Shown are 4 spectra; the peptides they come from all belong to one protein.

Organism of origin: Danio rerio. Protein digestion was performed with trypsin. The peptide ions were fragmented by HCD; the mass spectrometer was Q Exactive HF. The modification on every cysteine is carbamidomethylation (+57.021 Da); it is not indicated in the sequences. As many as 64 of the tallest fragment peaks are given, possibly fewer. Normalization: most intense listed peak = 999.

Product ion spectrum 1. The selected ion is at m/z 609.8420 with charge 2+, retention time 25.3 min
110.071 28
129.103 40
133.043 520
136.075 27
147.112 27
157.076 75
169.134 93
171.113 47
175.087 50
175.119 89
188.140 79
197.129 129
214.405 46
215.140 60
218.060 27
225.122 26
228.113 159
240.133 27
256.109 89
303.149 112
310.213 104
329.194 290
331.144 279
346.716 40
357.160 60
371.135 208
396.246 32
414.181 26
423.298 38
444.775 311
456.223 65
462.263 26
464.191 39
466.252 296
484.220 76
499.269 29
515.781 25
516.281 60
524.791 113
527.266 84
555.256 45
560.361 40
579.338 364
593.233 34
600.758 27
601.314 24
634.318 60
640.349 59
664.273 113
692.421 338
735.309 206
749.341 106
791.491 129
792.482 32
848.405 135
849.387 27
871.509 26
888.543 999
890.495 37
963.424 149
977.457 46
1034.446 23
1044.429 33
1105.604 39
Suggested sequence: LGCPVIIHPGR, probability 99%
Ions assigned: imm. H (110.071) | imm. C(cam) (133.043) | internal PV-CO (169.134) | b(2) (171.113) | y(1) (175.119) | internal PV (197.129) | internal GC (218.060) | a(3) (303.149) | internal PVI (310.213) | y(3) (329.194) | b(3) (331.144) | y(6)++ (346.716) | internal CPV (357.160) | y(7)++ (396.246) | internal GCPV (414.181) | internal PVII (423.298) | y(8)++ (444.775) | y(4) (466.252) | a(5) (499.269) | y(9)-NH3++ (516.281) | y(9)++ (524.791) | b(5) (527.266) | internal PVIIH (560.361) | y(5) (579.338) | b(6) (640.349) | y(6) (692.421) | y(7) (791.491) | y(8)-NH3 (871.509) | y(8) (888.543) | b(8) (890.495) | y(10) (1105.604)

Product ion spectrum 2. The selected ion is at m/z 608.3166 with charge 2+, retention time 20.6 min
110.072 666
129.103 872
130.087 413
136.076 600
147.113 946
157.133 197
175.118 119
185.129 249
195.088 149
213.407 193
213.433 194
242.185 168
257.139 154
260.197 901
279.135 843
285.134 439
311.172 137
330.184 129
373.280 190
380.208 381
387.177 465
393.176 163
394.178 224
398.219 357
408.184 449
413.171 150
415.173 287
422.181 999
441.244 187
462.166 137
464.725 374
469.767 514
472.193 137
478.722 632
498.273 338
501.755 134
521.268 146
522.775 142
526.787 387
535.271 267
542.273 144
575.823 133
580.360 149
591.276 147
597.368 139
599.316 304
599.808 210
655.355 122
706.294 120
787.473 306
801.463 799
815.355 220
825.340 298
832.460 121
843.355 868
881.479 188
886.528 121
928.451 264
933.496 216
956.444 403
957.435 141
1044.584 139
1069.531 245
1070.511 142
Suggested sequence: YGGHGFSHILK, probability 99%
Ions assigned: imm. H (110.072) | y(1)-H2O (129.103) | y(1)-NH3 (130.087) | imm. Y (136.076) | y(1) (147.113) | internal GH (195.088) | y(2)-H2O (242.185) | y(2) (260.197) | y(3) (373.280) | a(4) (387.177) | b(8)-H2O++ (413.171) | b(4) (415.173) | b(8)++ (422.181) | y(8)++ (469.767) | b(5) (472.193) | b(9)++ (478.722) | y(9)++ (498.273) | y(10)++ (526.787) | b(10)++ (535.271) | y(5) (597.368) | precursor-H2O++ (599.316) | precursor-NH3++ (599.808) | b(7) (706.294) | y(7) (801.463) | a(8) (815.355) | b(8)-H2O (825.340) | b(8) (843.355) | b(9) (956.444) | b(10) (1069.531)

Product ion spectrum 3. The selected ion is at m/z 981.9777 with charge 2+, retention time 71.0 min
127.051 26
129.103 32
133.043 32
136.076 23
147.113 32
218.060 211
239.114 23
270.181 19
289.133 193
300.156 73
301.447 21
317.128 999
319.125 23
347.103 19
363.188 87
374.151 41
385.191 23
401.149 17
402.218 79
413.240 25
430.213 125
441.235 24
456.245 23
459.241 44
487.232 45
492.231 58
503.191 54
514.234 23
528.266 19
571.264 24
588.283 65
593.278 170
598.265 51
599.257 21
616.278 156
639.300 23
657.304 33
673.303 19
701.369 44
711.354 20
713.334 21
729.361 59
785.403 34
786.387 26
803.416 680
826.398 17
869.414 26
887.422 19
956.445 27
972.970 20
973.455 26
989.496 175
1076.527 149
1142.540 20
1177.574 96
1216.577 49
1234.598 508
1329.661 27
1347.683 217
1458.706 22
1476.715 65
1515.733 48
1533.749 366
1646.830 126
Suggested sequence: CGVIGEIGTSWPITESEK, probability 99%
Ions assigned: y(1)-H2O (129.103) | a(1) (133.043) | y(1) (147.113) | b(2) (218.060) | internal GVI (270.181) | a(3) (289.133) | internal IGE (300.156) | b(3) (317.128) | y(3) (363.188) | a(4) (402.218) | internal IGEI (413.240) | b(4) (430.213) | internal PITE (441.235) | a(5) (459.241) | b(5) (487.232) | y(4) (492.231) | internal PITES (528.266) | a(6) (588.283) | y(5) (593.278) | b(6)-H2O (598.265) | b(6) (616.278) | a(7) (701.369) | b(7)-H2O (711.354) | b(7) (729.361) | y(7)-H2O (785.403) | b(8) (786.387) | y(7) (803.416) | b(9)-H2O (869.414) | b(10)-H2O (956.445) | precursor-H2O++ (972.970) | y(8) (989.496) | y(9) (1076.527) | b(11)-H2O (1142.540) | y(10) (1177.574) | y(11)-H2O (1216.577) | y(11) (1234.598) | y(12)-H2O (1329.661) | y(12) (1347.683) | y(13)-H2O (1458.706) | y(13) (1476.715) | y(14)-H2O (1515.733) | y(14) (1533.749) | y(15) (1646.830)

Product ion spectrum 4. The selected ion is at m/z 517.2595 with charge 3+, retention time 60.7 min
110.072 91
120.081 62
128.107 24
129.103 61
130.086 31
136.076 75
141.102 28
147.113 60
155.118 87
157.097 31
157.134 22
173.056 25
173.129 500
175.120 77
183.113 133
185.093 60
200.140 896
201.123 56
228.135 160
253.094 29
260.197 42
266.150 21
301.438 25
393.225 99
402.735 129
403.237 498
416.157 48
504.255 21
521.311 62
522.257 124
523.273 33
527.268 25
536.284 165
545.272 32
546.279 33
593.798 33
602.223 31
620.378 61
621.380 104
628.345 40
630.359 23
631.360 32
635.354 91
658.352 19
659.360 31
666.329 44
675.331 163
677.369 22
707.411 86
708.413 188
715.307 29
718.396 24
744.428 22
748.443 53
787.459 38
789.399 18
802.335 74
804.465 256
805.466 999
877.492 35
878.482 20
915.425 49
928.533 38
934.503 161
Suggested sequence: SIYDHGELLEFAR, probability 99%
Ions assigned: imm. H (110.072) | imm. F (120.081) | imm. Y (136.076) | a(2) (173.129) | y(1) (175.120) | b(2)-H2O (183.113) | b(2) (201.123) | y(3) (393.225) | internal YDH (416.157) | y(4)-H2O (504.255) | y(9)++ (536.284) | y(10)++ (593.798) | y(5) (635.354) | y(11)-H2O++ (666.329) | y(11)++ (675.331) | y(6) (748.443) | b(7) (802.335) | b(8) (915.425) | y(8) (934.503)
Apparently also in the isolation window: NLPSVGGFLK/2 at m/z 516.30, with y(1) (147.113) | b(2) (228.135) | y(2) (260.197) | y(5) (521.311) | y(6) (620.378) | y(7) (707.411) | y(8) (804.465)

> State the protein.
N-acetyltaurine hydrolase (pter, Q0P3Z2).

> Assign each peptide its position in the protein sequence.
CGVIGEIGTSWPITESEK (164-181), LGCPVIIHPGR (194-204), SIYDHGELLEFAR (234-246), YGGHGFSHILK (308-318).

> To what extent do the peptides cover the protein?
Covered residues: 53/349 (15%).